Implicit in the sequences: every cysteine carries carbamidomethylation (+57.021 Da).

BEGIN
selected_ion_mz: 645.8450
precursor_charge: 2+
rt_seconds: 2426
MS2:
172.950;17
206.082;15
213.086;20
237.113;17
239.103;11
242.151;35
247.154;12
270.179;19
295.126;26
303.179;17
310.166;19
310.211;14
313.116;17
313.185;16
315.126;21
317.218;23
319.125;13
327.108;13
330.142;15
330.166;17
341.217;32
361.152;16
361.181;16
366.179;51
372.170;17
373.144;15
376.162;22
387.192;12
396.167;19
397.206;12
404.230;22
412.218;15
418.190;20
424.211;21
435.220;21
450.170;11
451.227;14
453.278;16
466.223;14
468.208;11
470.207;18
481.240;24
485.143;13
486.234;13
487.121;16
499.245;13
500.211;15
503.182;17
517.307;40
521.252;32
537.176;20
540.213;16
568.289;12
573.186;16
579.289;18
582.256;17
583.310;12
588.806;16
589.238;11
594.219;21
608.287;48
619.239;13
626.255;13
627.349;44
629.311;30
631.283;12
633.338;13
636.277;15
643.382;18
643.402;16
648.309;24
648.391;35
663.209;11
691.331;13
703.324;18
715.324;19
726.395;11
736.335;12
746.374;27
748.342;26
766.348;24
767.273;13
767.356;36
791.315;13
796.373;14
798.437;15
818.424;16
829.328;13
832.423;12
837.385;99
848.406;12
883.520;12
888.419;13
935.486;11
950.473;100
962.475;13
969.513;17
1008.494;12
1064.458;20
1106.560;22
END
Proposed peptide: ALGVLASASSVCR [99%]
Modified residues: only the fixed ones
Molecular formula: C53H95N17O18S
Mass error: -0.6 ppm
Intensity explained: 22%
Cleavages seen: 7 of 12
Measured neutral mass: 1289.675 Da
Order not fixed by the main ion series: A1-L2, S7-A8, S10-R13
Marked peaks: 950.47 is y9, 837.39 is y8, 608.29 is y5, 242.15 is b3, 521.25 is y4, 341.22 is b4, 748.34 is y7-H2O, 766.35 is y7, 1106.56 is y11, 270.18 is int(LGV)

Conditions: Sample species: Arabidopsis thaliana. Recorded for this sample: extract: IgG bead affinity purification, in-gel tryptic digest. The proteins were cleaved with trypsin. Mass spectrometer: maXis.